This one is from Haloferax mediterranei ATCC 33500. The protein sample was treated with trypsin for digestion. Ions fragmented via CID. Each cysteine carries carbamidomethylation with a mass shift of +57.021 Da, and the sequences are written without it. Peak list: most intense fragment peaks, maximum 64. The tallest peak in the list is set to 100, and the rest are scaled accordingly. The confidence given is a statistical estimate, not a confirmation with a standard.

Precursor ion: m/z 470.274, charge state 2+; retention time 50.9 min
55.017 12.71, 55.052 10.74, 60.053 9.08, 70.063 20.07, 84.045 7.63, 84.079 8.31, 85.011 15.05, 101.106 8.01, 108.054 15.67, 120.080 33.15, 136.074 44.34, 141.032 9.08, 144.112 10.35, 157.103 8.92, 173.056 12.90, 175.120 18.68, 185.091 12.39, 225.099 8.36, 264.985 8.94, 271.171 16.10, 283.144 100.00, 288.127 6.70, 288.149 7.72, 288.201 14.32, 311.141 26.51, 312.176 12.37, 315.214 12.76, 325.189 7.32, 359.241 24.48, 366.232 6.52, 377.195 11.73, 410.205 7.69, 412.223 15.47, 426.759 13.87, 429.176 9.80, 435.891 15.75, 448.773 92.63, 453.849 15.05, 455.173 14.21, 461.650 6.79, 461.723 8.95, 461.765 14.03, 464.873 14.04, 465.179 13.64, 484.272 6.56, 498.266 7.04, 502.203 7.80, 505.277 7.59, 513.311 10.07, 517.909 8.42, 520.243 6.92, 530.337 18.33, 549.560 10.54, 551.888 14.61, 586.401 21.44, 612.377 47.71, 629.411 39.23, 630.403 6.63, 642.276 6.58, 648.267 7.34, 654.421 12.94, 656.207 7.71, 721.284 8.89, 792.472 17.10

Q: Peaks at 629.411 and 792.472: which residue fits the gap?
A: They sit 163.061 apart, and that matches tyrosine (Y) (residue mass 163.063).

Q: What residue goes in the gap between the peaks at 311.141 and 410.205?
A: Observed difference: 99.064. Matching residue: valine (V). Residue mass: 99.068.

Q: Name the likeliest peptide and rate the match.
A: FYVK[+43.0058]AIR - 90%

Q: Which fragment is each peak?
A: 175.120 y1 | 288.201 y2 | 359.241 y3 | 530.337 y4 | 629.411 y5 | 315.214 y5^2 | 792.472 y6 | 311.141 b2 | 410.205 b3 | 513.311 y4-NH3 | 612.377 y5-NH3 | 283.144 a2 | 461.765 precursor-NH3^2 | 505.277 int(YVK[+43.0058]A) | 120.080 Imm-F | 136.074 Imm-Y

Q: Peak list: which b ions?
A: b2 and b3.

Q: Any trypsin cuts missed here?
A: Missed sites: 0.

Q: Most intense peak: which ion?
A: m/z 283.144, ion a2, the first 2 residues (FY), charge 1+, minus CO.

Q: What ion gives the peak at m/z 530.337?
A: The ion y4 accounts for m/z 530.337: the last 4 residues (KAIR), charge 1+.